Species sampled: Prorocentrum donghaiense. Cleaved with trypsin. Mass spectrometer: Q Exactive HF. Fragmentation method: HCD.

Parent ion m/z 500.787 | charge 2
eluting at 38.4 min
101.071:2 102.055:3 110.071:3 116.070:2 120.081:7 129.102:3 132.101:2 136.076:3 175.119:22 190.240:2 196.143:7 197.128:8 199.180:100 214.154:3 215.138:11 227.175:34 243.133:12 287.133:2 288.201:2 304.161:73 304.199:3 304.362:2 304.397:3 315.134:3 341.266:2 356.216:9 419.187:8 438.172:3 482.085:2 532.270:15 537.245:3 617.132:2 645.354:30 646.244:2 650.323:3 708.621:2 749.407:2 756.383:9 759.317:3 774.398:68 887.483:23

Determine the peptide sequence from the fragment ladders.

A neutral mass of 999.559 Da follows from the precursor at m/z 500.787 with charge 2+.

y-ion ladder, read starting at the C-terminus, from H2O plus a proton (19.018):
y1 175.119: +156.101 = R
y2 304.161: +129.042 = E
y3 419.187: +115.026 = D
y4 532.270: +113.083 = L/I
y5 645.354: +113.084 = L/I
y6 774.398: +129.044 = E
y7 887.483: +113.085 = L/I
Remaining mass between the last y ion and MH+: 113.08 = L/I

b series, read from the N-terminus, beginning at a proton (1.007):
b2 227.175: +226.168 = maybe L/I + L/I
b3 356.216: +129.041 = E

Match = ILELLDER, mass (calc.) = 999.560 Da. These steps cannot tell L from I.

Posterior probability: 99%
Annotation: 102.055 = imm E, 175.119 = y1, 199.180 = a2, 215.138 = LE-CO internal, 227.175 = b2, 243.133 = LE internal, 287.133 = y2-NH3, 304.161 = y2, 356.216 = b3, 419.187 = y3, 532.270 = y4, 645.354 = y5, 756.383 = y6-H2O, 774.398 = y6, 887.483 = y7